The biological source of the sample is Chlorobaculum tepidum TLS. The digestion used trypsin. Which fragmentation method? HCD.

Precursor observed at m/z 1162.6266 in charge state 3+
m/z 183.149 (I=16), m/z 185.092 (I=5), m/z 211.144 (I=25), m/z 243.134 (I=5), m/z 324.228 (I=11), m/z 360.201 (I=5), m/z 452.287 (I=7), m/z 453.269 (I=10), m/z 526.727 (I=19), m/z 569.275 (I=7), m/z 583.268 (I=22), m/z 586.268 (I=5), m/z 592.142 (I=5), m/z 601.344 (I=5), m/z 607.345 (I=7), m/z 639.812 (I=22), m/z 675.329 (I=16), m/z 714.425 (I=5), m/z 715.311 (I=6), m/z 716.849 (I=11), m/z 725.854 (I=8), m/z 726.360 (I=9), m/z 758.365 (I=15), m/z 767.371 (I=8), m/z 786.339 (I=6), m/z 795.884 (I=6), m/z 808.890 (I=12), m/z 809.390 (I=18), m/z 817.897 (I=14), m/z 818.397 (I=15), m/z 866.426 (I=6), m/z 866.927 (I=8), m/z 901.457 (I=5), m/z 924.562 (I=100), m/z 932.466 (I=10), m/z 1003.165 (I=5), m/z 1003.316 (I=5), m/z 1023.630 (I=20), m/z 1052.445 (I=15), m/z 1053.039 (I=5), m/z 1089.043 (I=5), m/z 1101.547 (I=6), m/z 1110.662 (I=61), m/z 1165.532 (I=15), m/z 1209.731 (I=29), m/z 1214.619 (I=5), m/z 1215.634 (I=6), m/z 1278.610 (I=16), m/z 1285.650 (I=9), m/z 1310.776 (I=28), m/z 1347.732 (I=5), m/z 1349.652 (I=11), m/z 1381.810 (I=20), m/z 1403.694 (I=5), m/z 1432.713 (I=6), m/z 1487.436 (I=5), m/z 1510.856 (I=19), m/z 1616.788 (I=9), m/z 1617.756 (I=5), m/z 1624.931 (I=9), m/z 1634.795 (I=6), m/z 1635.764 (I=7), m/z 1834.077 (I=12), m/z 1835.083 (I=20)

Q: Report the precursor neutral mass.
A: The value is 3484.858 Da, the product of (m/z − 1.00728) and 3.

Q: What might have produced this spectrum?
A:
1) M(ox)TTVHEAHEIIATTTPLIEATVSVPLLQLQGR	0.95

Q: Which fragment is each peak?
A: 924.562: y8, 1110.662: y10, 1209.731: y11, 1310.776: y12, 211.144: PL internal, 583.268: b10++, 639.812: b11++, 1381.810: y13, 1023.630: y9, 1835.083: y17 isotope, 526.727: b9++, 1510.856: y14, 675.329: b12++, 1278.610: b11, 183.149: PL-CO internal, 1165.532: b10, 818.397: b15-H2O++ isotope, 1052.445: b9, 817.897: b15-H2O++, 1834.077: y17, 716.849: b13-H2O++, 324.228: PLI internal, 1349.652: b12, 453.269: PLIE internal, 1285.650: b12-CH4SO, 726.360: b13++ isotope, 767.371: b14-H2O++, 725.854: b13++, 866.927: b16-H2O++ isotope, 452.287: PLLQ internal, 715.311: b6, 866.426: b16-H2O++, 1634.795: b15-H2O, 786.339: b7, 1053.039: b19++, 714.425: y6, 360.201: y3, 601.344: y5, 1214.619: b11-CH4SO, 185.092: b2-CH4SO, 243.134: EI internal, 586.268: b5